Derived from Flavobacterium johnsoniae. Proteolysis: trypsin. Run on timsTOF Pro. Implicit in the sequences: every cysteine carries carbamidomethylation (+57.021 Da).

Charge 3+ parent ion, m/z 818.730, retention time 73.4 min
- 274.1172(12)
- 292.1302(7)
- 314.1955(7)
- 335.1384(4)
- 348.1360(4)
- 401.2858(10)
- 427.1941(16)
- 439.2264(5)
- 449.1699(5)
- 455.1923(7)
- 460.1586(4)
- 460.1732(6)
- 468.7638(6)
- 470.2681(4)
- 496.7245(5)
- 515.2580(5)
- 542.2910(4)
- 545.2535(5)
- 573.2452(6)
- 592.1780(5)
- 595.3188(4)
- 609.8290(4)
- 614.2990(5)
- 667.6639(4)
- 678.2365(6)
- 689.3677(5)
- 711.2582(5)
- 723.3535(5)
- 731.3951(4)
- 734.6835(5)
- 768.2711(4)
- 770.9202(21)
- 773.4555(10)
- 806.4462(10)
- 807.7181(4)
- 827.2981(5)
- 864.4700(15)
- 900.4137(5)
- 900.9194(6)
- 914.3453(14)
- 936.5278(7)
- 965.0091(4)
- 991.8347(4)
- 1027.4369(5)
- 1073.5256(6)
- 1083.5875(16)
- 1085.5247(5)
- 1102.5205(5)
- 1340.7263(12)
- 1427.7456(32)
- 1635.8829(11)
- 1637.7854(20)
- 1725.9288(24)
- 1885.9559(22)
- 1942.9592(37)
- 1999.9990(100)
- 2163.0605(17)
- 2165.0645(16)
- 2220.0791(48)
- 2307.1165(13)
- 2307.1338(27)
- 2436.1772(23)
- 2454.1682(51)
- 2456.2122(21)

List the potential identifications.
FSGYGGCNAISGSIFYEKDLLR
Estimated confidence: 99%
Competing matches: none

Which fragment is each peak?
[(401.2858, "y3"), (773.4555, "y6"), (936.5278, "y7"), (468.7638, "y7++"), (1083.5875, "y8"), (542.2910, "y8++"), (1340.7263, "y11"), (1427.7456, "y12"), (770.9202, "y13++"), (806.4462, "y14++"), (1725.9288, "y15"), (1885.9559, "y16"), (1942.9592, "y17"), (1999.9990, "y18"), (2163.0605, "y19"), (2220.0791, "y20"), (2307.1165, "y21"), (292.1302, "b3"), (455.1923, "b4"), (914.3453, "b9"), (1027.4369, "b10"), (314.1955, "y5-NH3++"), (1073.5256, "y19-NH3++"), (274.1172, "b3-H2O"), (711.2582, "b7-H2O"), (335.1384, "int(GYGG)")]

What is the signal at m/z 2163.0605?
That peak, m/z 2163.0605, is y19: the last 19 residues (YGGCNAISGSIFYEKDLLR), charge 1+.

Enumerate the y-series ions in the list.
y3, y6, y7, y8, y11, y12, y13, y14, y15, y16, y17, y18, y19, y20 and y21.

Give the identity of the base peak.
At m/z 1999.9990 the ion is y18, which denotes the last 18 residues (GGCNAISGSIFYEKDLLR), charge 1+.

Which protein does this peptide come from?
Heat shock protein HslJ (SAMN05444388_102151, A0A1M5IKW5), residues 183 to 204.